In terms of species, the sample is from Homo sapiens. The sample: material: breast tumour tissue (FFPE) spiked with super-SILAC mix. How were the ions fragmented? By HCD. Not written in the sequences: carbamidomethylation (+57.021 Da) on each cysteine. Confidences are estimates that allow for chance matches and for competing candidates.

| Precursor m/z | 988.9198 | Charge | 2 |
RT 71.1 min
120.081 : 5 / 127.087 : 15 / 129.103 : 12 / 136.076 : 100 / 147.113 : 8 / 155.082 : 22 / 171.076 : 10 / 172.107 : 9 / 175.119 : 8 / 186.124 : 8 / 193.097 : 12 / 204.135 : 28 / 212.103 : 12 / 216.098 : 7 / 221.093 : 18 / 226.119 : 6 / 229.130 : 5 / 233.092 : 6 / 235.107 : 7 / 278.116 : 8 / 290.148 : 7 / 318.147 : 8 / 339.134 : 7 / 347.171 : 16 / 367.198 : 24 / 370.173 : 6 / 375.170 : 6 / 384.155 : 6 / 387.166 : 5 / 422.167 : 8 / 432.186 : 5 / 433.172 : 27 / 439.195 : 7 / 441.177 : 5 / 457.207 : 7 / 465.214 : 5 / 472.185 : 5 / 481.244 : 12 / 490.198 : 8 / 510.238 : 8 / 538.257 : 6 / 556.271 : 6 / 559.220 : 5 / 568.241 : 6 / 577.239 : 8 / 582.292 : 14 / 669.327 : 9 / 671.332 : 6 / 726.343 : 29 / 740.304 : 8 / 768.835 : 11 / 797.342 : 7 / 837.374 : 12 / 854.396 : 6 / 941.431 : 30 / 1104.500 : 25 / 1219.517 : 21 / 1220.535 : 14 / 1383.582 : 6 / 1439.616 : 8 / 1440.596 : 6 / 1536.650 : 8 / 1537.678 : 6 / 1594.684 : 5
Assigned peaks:
m/z 127.087: internal-GP-CO
m/z 129.103: y1-H2O
m/z 136.076: imm. Y
m/z 147.113: y1
m/z 155.082: internal-GP
m/z 186.124: y2-H2O
m/z 193.097: a2
m/z 204.135: y2
m/z 212.103: internal-GPG
m/z 216.098: internal-SQ
m/z 221.093: b2
m/z 278.116: internal-NY
m/z 318.147: internal-YGP
m/z 367.198: y3
m/z 375.170: internal-GYGP
m/z 384.155: b3
m/z 433.172: internal-PGYD
m/z 441.177: b4
m/z 481.244: y4
m/z 577.239: b6-H2O
m/z 582.292: y5
m/z 669.327: y6
m/z 726.343: y7
m/z 740.304: b7-H2O
m/z 768.835: y14^2
m/z 797.342: y15^2
m/z 837.374: y8-NH3
m/z 854.396: y8
m/z 941.431: y9
m/z 1104.500: y10
m/z 1219.517: y11
m/z 1439.616: y13
m/z 1536.650: y14
Proposed peptide: YGYGPGYDYSQGSTNYGK
Confidence: very strong
Chemical formula: C89H117N21O31
Calculated monoisotopic mass: 1975.8224 Da
Precursor error: +1.3 ppm
Backbone bonds with an ion: 15 of 17
Species: Homo sapiens
Order not shown by the fragments: Y1-G2, G6-Y7